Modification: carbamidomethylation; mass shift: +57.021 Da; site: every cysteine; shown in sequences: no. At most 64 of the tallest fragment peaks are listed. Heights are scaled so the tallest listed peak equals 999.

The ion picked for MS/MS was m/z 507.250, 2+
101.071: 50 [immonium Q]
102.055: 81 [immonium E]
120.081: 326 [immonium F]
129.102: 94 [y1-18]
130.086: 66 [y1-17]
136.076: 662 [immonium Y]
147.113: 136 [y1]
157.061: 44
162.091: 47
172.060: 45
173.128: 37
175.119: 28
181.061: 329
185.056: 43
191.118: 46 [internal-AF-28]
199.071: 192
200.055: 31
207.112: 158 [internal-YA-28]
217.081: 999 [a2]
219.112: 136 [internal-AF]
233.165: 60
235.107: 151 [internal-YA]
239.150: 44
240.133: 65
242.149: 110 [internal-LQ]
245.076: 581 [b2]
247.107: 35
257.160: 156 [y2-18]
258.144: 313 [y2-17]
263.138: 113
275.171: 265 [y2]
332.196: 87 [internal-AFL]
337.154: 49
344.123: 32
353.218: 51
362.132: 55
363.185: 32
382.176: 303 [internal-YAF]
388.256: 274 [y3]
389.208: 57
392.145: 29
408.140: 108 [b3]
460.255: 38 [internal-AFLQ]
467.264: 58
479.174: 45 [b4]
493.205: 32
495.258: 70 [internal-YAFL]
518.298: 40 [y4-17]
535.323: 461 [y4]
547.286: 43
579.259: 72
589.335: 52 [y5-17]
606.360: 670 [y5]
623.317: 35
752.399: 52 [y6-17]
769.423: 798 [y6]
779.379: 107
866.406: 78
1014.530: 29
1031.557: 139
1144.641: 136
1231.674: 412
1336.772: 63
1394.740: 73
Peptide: DEYAFLQK (confidence 99%)
Mods: none
Calculated mass: 1012.4866 Da
Bond coverage: 6 of 7
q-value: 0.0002
Observed mass: 1012.485 Da

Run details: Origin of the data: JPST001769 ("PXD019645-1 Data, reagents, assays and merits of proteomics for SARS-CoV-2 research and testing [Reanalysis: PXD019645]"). Proteins were digested with trypsin. Source instrument: Orbitrap Fusion Lumos.